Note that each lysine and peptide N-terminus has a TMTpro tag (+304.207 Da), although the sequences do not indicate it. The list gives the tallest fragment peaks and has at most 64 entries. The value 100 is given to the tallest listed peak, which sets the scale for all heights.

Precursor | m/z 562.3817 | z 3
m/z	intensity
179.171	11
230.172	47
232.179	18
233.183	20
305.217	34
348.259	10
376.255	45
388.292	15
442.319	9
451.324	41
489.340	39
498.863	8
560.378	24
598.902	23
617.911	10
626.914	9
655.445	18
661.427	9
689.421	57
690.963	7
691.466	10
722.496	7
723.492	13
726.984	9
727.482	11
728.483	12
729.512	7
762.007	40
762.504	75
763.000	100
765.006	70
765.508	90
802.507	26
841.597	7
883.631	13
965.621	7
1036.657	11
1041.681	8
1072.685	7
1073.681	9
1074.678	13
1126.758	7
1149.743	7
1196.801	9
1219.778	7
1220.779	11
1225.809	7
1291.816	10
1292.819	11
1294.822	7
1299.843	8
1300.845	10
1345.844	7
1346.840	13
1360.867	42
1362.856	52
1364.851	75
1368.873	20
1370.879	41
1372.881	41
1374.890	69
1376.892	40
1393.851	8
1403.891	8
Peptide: AIAEIKK
Conf.: more likely than not, 75%
Alternative assignments: ALAEIKK, less likely, 20%
The I/L forms fit the peaks equally well.
Measured neutral mass: 1684.123 Da
Matched peaks, assuming the first: b4 = 689.421, b1 = 376.255, y1 = 451.324, b2 = 489.340, tag ion = 305.217, b5 = 802.507, b3 = 560.378, y5^2 = 598.902, y6^2 = 655.445, y2 = 883.631, b6^2 = 617.911, a1 = 348.259, y5 = 1196.801, a4 = 661.427, y2^2 = 442.319, y3^2 = 498.863

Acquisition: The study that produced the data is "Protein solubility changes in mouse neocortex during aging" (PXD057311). The origin of the sample is Mus musculus. Sample details: run type: fraction series; material: neocortex; fraction: basic pH fraction 20. The proteins were cleaved with trypsin. The peptide ions were fragmented by HCD; the mass spectrometer was Orbitrap Exploris 480.